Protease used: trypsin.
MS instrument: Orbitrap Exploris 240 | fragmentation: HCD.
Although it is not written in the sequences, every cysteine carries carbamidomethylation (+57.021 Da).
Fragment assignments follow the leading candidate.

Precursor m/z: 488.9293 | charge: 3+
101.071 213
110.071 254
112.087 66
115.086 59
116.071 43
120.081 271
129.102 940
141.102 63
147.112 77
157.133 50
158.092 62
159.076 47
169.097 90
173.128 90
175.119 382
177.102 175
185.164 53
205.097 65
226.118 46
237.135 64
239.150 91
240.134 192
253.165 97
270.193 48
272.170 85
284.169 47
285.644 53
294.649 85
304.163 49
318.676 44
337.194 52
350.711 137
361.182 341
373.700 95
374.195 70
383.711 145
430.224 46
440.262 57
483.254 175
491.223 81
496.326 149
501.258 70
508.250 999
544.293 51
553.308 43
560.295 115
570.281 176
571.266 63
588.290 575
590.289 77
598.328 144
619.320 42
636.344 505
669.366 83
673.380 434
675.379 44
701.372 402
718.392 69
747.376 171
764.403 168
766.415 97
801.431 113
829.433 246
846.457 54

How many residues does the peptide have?
A total of 12 residues.

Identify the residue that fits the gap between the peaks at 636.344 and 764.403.
The observed gap, 128.059, agrees with the residue mass of glutamine (Q), 128.059.

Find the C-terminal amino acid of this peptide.
It is arginine (R).

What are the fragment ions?
175.12 = y1 +R | 304.16 = y2 +E | 361.18 = y3 +G | 508.25 = y4 +F | 636.34 = y5 +K | 318.68 = y5^2+ | 764.40 = y6 +Q | 270.19 = b2 +LR | 430.22 = b3 +C | 501.26 = b4 +A | 588.29 = b5 +S | 294.65 = b5^2+ | 701.37 = b6 +I | 829.43 = b7 +Q | 158.09 = y1-NH3 | 491.22 = y4-NH3 | 619.32 = y5-NH3 | 747.38 = y6-NH3 | 373.70 = y6-H2O^2+ | 374.20 = y6-NH3^2+ | 253.17 = b2-NH3 | 570.28 = b5-H2O | 571.27 = b5-NH3 | 285.64 = b5-H2O^2+ | 544.29 = b9-NH3^2+ | 560.30 = a5 | 673.38 = a6 | 483.25 = prec-NH3^3+ | 159.08 = int AS | 177.10 = int FG-CO | 205.10 = int FG | 101.07 = imm(Q) | 112.09 = imm(R-NH3) | 120.08 = imm(F)

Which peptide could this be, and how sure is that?
LRCASIQKFGER [99%]

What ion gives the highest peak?
It is y4 at m/z 508.250: the last 4 residues (FGER), charge 1+.